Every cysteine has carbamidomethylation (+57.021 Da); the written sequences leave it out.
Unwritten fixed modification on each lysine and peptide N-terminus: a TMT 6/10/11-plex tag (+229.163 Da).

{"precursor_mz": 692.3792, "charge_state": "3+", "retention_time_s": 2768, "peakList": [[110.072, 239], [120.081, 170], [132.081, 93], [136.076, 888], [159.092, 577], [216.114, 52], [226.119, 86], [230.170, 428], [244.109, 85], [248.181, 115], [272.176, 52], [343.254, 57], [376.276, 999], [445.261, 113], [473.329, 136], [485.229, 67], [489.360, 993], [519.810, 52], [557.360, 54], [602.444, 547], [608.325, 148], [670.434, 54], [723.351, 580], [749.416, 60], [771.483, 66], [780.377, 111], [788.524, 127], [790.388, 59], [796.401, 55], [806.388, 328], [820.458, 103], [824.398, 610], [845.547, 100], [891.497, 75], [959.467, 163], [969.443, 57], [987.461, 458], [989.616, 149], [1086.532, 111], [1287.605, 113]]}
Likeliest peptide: GGTYDTYVGSGWLIK
Match confidence: 0.99
Modified residues: only the fixed ones
Chemical formula: C91[13C]8H149N19[15N]2O27
Calculated monoisotopic mass: 2074.1141 Da
Bond coverage: 11 of 14
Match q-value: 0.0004
Precursor neutral mass: 2074.116 Da
Stretches of unproven order: G1-T3, G9-S10
Peak annotations:
* 376.276 = y1
* 489.360 = y2
* 602.444 = y3
* 788.524 = y4
* 845.547 = y5
* 445.261 = b3
* 608.325 = b4
* 723.351 = b5
* 824.398 = b6
* 987.461 = b7
* 1086.532 = b8
* 1287.605 = b11
* 806.388 = b6-H2O
* 796.401 = a6
* 959.467 = a7
* 216.114 = int GW-CO
* 244.109 = int GW
* 136.076 = imm Y
* 159.092 = imm W
* 230.170 = whole tag

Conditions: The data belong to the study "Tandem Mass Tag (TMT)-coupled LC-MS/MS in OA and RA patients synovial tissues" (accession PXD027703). The sample was prepared from Homo sapiens. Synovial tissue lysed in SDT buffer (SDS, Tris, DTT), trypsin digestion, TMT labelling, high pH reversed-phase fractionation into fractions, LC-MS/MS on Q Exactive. Enzyme used for proteolysis: trypsin. How were the spectra acquired? On Q Exactive, using HCD.